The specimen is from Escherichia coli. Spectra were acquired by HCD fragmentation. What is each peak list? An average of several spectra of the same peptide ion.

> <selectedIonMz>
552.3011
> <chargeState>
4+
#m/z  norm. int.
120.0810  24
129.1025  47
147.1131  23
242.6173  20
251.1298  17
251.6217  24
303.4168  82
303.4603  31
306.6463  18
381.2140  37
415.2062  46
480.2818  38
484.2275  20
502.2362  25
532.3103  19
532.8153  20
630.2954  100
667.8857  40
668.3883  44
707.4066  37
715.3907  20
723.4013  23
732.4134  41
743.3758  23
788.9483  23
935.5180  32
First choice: RGSNSQLETAVKDLGAVVSFK
Posterior probability: 99%
Mods: none
Chemical formula: C95H160N28O32
Calculated mass: 2205.1753 Da
Explained intensity: 85%
Backbone bonds with an ion: 11 of 20
Stretches of unproven order: R1-N4, T9-V11, D13-L14, G15-V17, S19-F20
Fragment matches:
mz,ion
147.11,y1
381.21,y3
480.28,y4
707.41,y7
935.52,y9
532.31,y10²⁺
667.89,y13²⁺
732.41,y14²⁺
788.95,y15²⁺
415.21,b4
502.24,b5
251.62,b5²⁺
630.30,b6
743.38,b7
129.10,y1-H2O
723.40,y14-H2O²⁺
484.23,b5-H2O
242.62,b5-H2O²⁺
306.65,b6-H2O²⁺
715.39,a7
120.08,immonium F
532.82,y10²⁺ iso1
668.39,y13²⁺ iso1